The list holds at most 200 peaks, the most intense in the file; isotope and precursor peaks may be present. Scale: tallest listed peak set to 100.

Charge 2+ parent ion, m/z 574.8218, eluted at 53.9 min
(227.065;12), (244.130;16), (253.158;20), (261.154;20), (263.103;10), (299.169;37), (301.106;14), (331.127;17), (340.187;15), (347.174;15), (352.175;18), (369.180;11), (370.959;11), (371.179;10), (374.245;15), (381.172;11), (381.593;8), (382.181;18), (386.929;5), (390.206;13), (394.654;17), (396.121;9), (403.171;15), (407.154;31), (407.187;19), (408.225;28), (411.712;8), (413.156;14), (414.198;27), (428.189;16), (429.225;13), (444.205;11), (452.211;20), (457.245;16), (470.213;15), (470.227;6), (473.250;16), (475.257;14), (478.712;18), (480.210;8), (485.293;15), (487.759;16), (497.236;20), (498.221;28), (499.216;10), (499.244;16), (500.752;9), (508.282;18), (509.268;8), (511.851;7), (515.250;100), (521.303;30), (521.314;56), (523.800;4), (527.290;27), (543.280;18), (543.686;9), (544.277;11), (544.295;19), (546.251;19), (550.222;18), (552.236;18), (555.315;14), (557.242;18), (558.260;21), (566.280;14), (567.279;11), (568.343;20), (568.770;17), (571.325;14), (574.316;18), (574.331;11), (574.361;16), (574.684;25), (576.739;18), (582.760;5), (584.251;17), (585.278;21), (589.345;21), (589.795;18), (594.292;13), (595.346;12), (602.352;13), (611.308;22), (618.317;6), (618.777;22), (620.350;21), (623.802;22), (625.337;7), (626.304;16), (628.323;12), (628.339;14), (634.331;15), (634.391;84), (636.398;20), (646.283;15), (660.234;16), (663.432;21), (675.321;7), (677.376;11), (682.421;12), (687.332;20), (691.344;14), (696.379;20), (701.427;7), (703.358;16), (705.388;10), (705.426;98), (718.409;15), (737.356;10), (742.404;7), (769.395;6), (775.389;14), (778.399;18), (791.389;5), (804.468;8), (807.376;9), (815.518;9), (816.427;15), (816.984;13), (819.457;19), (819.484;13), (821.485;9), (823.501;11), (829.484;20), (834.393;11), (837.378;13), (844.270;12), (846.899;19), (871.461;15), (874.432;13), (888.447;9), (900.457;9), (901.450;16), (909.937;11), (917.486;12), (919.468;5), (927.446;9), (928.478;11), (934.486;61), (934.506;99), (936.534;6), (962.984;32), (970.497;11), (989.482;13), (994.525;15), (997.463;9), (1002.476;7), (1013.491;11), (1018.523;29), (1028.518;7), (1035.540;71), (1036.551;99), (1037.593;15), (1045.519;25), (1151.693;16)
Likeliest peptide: LTDNALIFNK [very strong]
Mods: none
Molecular formula: C52H85N13O16
Monoisotopic mass: 1147.6237 Da
Matched intensity: 28%
Stretches of unproven order: N9-K10
Identified fragments:
261.154  y2
408.225  y3
521.314  y4
634.391  y5
705.426  y6
819.484  y7
934.506  y8
1035.540  y9
444.205  b4
515.250  b5
628.339  b6
244.130  y2-NH3
917.486  y8-NH3
1018.523  y9-NH3
509.268  y9-H2O(2+)
497.236  b5-H2O
498.221  b5-NH3
611.308  b6-NH3
871.461  b8-NH3
331.127  TDN internal
374.245  LIF internal
414.198  DNAL internal

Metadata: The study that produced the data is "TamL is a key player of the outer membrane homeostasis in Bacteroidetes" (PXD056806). Organism(s): Flavobacterium johnsoniae. Experimental condition: medium: CYE medium. Protein cleavage by trypsin. The spectra were recorded on timsTOF Pro.